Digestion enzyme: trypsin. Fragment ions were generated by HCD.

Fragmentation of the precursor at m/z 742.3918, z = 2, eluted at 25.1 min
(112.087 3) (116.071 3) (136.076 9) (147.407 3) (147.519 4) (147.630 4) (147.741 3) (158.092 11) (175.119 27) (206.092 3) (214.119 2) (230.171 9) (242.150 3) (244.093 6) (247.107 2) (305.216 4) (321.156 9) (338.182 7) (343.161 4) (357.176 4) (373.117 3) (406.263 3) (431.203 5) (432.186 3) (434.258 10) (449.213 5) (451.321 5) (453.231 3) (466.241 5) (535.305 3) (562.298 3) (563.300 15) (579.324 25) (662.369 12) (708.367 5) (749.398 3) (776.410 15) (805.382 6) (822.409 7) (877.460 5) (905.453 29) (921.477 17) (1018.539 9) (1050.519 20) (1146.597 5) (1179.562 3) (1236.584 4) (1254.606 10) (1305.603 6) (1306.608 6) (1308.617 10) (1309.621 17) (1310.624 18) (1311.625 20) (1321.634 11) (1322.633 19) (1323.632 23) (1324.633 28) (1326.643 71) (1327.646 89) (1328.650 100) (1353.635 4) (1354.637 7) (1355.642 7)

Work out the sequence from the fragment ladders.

The neutral mass is 1482.769 Da for the 2+ precursor at m/z 742.3918.

y ladder, starting at 19.018 for water plus a proton, read from the C-terminus:
y1 175.119: +156.101 = R
y2 338.182: +163.063 = Y
y3 466.241: +128.059 = Q
y4 579.324: +113.083 = L/I
y5 708.367: +129.043 = E
y6 822.409: +114.042 = N
y7 921.477: +99.068 = V
y8 1050.519: +129.042 = E
Interval from the last y ion to the full peptide (MH+): 433.26 = E with the terminal +304.21

The b series goes from the N-terminus, and its starting value is a proton (1.007):
b1 434.258: +433.251 = E with the terminal +304.21
b2 563.300: +129.042 = E
b3 662.369: +99.069 = V
b4 776.410: +114.041 = N
b5 905.453: +129.043 = E
b6 1018.539: +113.086 = L/I
b7 1146.597: +128.058 = Q
Last b -> MH+ - H2O (whole peptide): 319.17 = tentatively R + Y, order unknown

This spectrum was matched to (tmtpro)-EEVNELQYR, which has a computed mass of 1482.764 Da. The masses do not tell L from I, so that choice is not read from the ladders.

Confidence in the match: 99%
Fragment ions: 112.087 (Imm-R-NH3), 136.076 (Imm-Y), 158.092 (y1-NH3), 175.119 (y1), 305.216 (intact tag), 321.156 (y2-NH3), 338.182 (y2), 343.161 (EVN internal), 357.176 (NEL internal), 406.263 (a1), 434.258 (b1), 449.213 (y3-NH3), 466.241 (y3), 535.305 (a2), 562.298 (y4-NH3), 563.300 (b2), 579.324 (y4), 662.369 (b3), 708.367 (y5), 776.410 (b4), 805.382 (y6-NH3), 822.409 (y6), 877.460 (a5), 905.453 (b5), 921.477 (y7), 1018.539 (b6), 1050.519 (y8), 1146.597 (b7)